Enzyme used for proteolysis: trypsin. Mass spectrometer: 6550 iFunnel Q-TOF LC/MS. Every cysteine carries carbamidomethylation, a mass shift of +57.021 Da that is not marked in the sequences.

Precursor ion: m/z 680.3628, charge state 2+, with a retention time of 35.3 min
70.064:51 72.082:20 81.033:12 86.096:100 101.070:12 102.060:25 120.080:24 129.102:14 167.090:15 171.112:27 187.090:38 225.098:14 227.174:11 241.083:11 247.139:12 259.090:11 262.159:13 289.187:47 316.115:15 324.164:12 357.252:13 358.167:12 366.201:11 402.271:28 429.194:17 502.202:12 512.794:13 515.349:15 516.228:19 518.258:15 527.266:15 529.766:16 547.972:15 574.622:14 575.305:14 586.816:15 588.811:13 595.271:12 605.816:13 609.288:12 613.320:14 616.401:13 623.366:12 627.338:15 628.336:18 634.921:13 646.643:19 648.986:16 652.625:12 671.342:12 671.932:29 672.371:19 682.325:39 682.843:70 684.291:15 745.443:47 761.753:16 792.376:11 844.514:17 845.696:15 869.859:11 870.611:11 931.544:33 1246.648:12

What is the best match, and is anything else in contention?
1) LGEESVETIIAAK (confidence 90%)

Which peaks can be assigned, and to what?
72.082 immonium V; 86.096 immonium L/I; 129.102 y1-H2O; 171.112 b2; 289.187 y3; 316.115 int GEE; 402.271 y4; 429.194 b4; 515.349 y5; 516.228 b5; 616.401 y6; 745.443 y7; 844.514 y8; 931.544 y9; 1246.648 y12

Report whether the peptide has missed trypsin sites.
No site was missed.